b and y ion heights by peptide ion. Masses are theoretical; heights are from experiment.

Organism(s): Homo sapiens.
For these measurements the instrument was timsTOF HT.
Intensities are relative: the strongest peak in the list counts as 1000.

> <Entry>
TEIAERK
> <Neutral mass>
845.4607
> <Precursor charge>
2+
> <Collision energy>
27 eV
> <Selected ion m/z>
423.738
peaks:
231.098,290 <b2>
303.214,332 <y2>
415.219,230 <b4>
432.257,211 <y3>
503.294,806 <y4>
616.378,1000 <y5>
700.362,164 <b6>
745.420,250 <y6>

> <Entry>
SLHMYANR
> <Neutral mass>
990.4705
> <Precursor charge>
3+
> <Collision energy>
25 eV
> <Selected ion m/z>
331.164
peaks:
289.162,399 <y2>
338.182,453 <b3>
360.199,284 <y3>
469.223,324 <b4>
523.262,480 <y4>
654.303,1000 <y5>

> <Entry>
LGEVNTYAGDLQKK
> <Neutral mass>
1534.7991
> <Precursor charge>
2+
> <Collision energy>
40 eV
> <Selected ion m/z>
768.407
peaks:
300.155,396 <b3>
399.224,1000 <b4>
403.266,885 <y3>
513.267,427 <b5>
516.350,344 <y4>
614.314,479 <b6>
631.377,510 <y5>
688.399,604 <y6>
759.436,740 <y7>
777.378,740 <b7>
922.499,417 <y8>
1020.463,469 <b10>
1023.547,583 <y9>
1137.590,823 <y10>
1236.658,562 <y11>

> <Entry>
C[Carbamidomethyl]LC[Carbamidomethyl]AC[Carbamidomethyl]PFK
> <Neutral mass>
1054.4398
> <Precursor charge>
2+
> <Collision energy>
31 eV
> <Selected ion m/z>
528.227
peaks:
294.181,571 <y2>
391.234,952 <y3>
434.153,486 <b3>
551.265,371 <y4>
622.302,781 <y5>
782.332,1000 <y6>
895.416,533 <y7>

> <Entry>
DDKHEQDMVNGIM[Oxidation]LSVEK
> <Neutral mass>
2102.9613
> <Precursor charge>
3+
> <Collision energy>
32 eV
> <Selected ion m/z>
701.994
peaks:
434.675,336 <b7^2+>
462.256,336 <y4>
496.215,438 <b4>
500.195,433 <b8^2+>
503.766,351 <y9^2+>
606.751,1000 <b10^2+>
635.262,365 <b11^2+>
691.804,289 <b12^2+>
722.375,178 <y6>
740.363,274 <y13^2+>
753.316,245 <b6>
868.343,240 <b7>
892.481,255 <y8>
999.384,312 <b8>
1006.524,332 <y9>
1351.660,139 <y12>

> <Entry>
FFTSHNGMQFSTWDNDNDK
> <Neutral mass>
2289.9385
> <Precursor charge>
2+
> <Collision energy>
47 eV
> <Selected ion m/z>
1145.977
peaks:
295.144,641 <b2>
376.183,328 <y3>
396.192,938 <b3>
483.224,227 <b4>
491.210,539 <y4>
605.253,602 <y5>
620.283,617 <b5>
720.279,711 <y6>
734.326,227 <b6>
791.347,234 <b7>
906.359,469 <y7>
922.388,414 <b8>
1007.406,477 <y8>
1050.446,1000 <b9>
1094.438,508 <y9>
1197.515,344 <b10>
1241.507,336 <y10>
1369.566,289 <y11>
1671.670,445 <y14>
1686.701,398 <b14>

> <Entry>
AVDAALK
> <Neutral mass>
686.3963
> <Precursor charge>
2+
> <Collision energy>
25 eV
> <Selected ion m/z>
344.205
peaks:
260.197,299 <y2>
286.140,196 <b3>
331.234,443 <y3>
357.177,142 <b4>
402.271,353 <y4>
428.214,124 <b5>
517.298,1000 <y5>
616.366,357 <y6>

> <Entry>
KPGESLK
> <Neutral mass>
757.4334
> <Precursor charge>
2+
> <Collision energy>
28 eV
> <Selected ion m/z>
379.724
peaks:
226.155,78 <b2>
260.197,67 <y2>
283.176,35 <b3>
347.229,170 <y3>
412.219,83 <b4>
476.271,149 <y4>
499.251,238 <b5>
533.293,548 <y5>
612.335,251 <b6>
630.346,1000 <y6>

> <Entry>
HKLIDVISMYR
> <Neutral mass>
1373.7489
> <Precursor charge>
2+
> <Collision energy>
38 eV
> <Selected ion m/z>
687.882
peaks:
338.182,417 <y2>
379.245,487 <b3>
492.329,252 <b4>
669.339,313 <y5>
768.407,443 <y6>
883.434,1000 <y7>
996.518,287 <y8>
1109.602,513 <y9>
1237.697,391 <y10>

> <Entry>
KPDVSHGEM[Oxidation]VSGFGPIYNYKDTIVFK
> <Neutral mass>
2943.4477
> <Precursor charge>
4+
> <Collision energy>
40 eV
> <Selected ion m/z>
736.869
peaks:
294.181,509 <y2>
393.250,242 <y3>
425.706,352 <b8^2+>
499.224,418 <b9^2+>
506.334,521 <y4>
527.282,255 <b5>
564.308,249 <y9^2+>
607.381,291 <y5>
620.785,764 <b12^2+>
664.341,236 <b6>
694.319,643 <b13^2+>
721.363,303 <b7>
722.830,260 <b14^2+>
771.356,327 <b15^2+>
827.898,1000 <b16^2+>
850.405,303 <b8>
997.441,164 <b9>
1500.810,218 <y12>

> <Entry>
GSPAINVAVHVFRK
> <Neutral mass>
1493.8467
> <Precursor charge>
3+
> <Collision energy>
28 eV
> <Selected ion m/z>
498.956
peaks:
242.114,106 <b3>
303.214,87 <y2>
313.151,159 <b4>
343.708,146 <y5^2+>
393.243,149 <y6^2+>
426.235,126 <b5>
428.761,163 <y7^2+>
450.282,302 <y3>
478.295,168 <y8^2+>
523.293,68 <b11^2+>
535.317,177 <y9^2+>
549.351,404 <y4>
591.859,898 <y10^2+>
627.378,742 <y11^2+>
675.904,570 <y12^2+>
686.410,1000 <y5>
785.478,289 <y6>
856.515,818 <y7>
955.584,225 <y8>
1069.626,147 <y9>
1182.711,170 <y10>
1253.748,83 <y11>

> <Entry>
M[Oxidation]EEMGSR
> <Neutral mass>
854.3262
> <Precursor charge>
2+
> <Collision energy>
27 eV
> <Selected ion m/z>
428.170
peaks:
277.085,1000 <b2>
319.172,722 <y3>
450.213,667 <y4>
579.255,389 <y5>
708.298,867 <y6>